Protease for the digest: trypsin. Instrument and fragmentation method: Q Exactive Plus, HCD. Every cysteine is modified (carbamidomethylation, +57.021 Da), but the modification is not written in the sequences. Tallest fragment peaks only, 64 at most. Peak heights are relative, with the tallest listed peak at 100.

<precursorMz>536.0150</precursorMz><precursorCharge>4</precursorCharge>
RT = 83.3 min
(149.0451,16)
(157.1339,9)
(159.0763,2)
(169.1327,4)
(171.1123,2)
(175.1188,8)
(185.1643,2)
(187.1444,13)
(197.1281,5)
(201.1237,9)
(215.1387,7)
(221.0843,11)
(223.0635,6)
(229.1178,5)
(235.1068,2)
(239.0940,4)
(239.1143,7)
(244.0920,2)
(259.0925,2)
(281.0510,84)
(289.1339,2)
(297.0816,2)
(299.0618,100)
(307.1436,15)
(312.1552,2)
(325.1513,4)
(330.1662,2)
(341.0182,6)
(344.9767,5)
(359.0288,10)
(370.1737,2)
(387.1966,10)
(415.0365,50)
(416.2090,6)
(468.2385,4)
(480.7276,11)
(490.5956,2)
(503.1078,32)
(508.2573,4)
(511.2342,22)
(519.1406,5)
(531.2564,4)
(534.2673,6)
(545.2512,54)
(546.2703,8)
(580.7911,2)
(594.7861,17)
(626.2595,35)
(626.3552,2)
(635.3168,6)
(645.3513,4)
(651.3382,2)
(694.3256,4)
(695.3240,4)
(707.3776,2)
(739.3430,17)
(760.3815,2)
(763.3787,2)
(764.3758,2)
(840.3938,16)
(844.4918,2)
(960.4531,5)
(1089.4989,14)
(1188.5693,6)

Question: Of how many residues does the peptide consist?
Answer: It contains 19 residues.

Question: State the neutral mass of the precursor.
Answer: 2140.031 Da = 4 × (m/z − 1.00728).

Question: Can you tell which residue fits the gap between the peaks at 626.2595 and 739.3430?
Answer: For a gap of 113.0835, the match is leucine or isoleucine (L/I), with residue mass 113.0841.

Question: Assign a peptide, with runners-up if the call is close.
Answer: THGLHVDAEEVLTLDGFCK 0.99

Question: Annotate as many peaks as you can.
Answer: 239.1143 (b2) | 289.1339 (y2-H2O) | 307.1436 (y2) | 312.1552 (internal TLD-H2O) | 330.1662 (internal TLD) | 370.1737 (y6(2+)) | 416.2090 (b8(2+)) | 468.2385 (b13(3+)) | 480.7276 (b9(2+)) | 511.2342 (y4) | 545.2512 (b10(2+)) | 546.2703 (b5) | 594.7861 (b11(2+)) | 626.2595 (y5) | 645.3513 (b6) | 651.3382 (b12(2+)) | 739.3430 (y6) | 760.3815 (b7) | 840.3938 (y7) | 960.4531 (b9) | 1089.4989 (b10) | 1188.5693 (b11)

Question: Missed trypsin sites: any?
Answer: Zero missed sites.

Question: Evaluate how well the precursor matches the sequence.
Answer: m/z (calc) = 536.0138; error = +2.3 ppm.